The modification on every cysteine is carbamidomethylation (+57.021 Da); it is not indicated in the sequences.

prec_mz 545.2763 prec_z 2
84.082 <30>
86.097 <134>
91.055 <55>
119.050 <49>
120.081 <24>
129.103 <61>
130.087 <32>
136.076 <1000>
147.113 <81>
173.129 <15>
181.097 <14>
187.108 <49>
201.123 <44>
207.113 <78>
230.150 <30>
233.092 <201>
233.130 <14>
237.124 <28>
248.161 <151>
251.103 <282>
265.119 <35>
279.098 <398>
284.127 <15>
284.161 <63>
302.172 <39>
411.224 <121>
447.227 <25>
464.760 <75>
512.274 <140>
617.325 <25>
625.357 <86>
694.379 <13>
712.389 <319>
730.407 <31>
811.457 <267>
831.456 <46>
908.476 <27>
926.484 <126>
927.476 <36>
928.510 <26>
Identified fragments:
ion	m/z
y1	147.113
y2	248.161
y3	411.224
y4	512.274
y5	625.357
y6	712.389
y7	811.457
y8	926.484
b2	279.098
y1-H2O	129.103
y1-NH3	130.087
y2-H2O	230.150
y6-H2O	694.379
y8-H2O	908.476
a2	251.103
internal SL-CO	173.129
internal VS	187.108
internal SL	201.123
internal TY-CO	237.124
internal TY	265.119
internal SLT-H2O	284.161
internal SLT	302.172
immonium K-NH3	84.082
immonium L/I	86.097
immonium Y	136.076
Rank 1: YDVSLTYTK
Estimated confidence: confident, 99%
Calculated mass: 1088.5390 Da; Precursor error: -0.9 ppm; Cleavages seen: 8 of 8; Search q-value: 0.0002; Source protein: Uncharacterized protein (SMACR_05372, A0A8S8ZPP8); Protein positions: 264-272; Taxon: Sordaria macrospora; Precursor neutral mass: 1088.538 Da

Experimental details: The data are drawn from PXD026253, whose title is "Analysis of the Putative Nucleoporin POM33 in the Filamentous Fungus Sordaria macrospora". The sample was taken from Sordaria macrospora. Recorded for this sample: material: mycelium; medium: biomalt maize medium (BMM), liquid; time: 3 days growth; extract: anti-TagRFP-T pulldown, in-gel tryptic digest. Proteins were proteolysed with trypsin. Mass spectrometer: Q Exactive HF. Fragment peaks have been charge-reduced to 1+ wherever their charge could be determined.